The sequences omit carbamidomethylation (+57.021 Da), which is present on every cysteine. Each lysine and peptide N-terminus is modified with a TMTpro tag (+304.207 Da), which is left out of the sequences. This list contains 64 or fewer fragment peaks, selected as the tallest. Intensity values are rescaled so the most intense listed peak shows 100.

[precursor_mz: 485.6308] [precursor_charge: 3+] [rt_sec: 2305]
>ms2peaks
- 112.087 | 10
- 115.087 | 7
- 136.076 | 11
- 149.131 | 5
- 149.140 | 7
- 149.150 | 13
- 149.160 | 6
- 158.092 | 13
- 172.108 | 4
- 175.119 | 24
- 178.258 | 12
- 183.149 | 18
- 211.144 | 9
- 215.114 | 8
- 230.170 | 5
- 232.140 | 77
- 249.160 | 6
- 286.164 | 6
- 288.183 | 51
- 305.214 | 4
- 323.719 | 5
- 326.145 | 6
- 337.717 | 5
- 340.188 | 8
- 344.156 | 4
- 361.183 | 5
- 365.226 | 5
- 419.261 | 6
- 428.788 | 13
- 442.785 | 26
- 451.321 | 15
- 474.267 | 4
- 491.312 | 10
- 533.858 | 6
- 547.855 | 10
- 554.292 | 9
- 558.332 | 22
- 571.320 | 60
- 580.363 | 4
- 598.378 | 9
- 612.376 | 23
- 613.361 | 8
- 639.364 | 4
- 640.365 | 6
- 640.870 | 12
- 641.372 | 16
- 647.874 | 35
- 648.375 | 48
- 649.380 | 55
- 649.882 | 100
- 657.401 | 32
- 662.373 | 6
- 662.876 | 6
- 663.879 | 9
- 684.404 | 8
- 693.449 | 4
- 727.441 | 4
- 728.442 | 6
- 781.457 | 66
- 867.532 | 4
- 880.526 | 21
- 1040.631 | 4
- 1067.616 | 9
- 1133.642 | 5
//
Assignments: imm. R-NH3 112.087; y(1)-NH3 158.092; y(1) 175.119; int(PL-CO) 183.149; int(PL) 211.144; y(2)-NH3 215.114; y(2) 232.140; y(5)²⁺ 286.164; b(3)²⁺ 288.183; intact tag 305.214; b(4)²⁺ 337.717; int(PIE) 340.188; y(3)-NH3 344.156; y(3) 361.183; b(2) 419.261; b(6)²⁺ 442.785; y(4) 474.267; b(7)²⁺ 491.312; b(8)²⁺ 547.855; y(5)-NH3 554.292; b(3)-NH3 558.332; y(5) 571.320; b(9)²⁺ 612.376; b(4)-NH3 657.401; y(6) 684.404; y(7) 781.457; b(6)-NH3 867.532; y(8) 880.526
Assignment: GGRVPLPIEGR
Confidence: 99%
Modifications: only the fixed ones
Elemental formula: C58[13C]7H112N18[15N]2O17
Calculated monoisotopic mass: 1453.8690 Da
Precursor error: +1.1 ppm
Share of listed intensity explained: 53%
Cleavages seen: 9 of 10
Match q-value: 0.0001
Protein: Alpha-sarcoglycan (Sgca, P82350)
Residues: 182-192
Organism: Mus musculus
Observed mass: 1453.871 Da
Stretches of unproven order: G1-G2

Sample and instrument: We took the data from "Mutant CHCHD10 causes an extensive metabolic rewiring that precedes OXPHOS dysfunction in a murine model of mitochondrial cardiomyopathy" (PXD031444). The sample was taken from Mus musculus. The proteins underwent trypsin digestion. Recorded with HCD fragmentation (instrument: Orbitrap Fusion Lumos).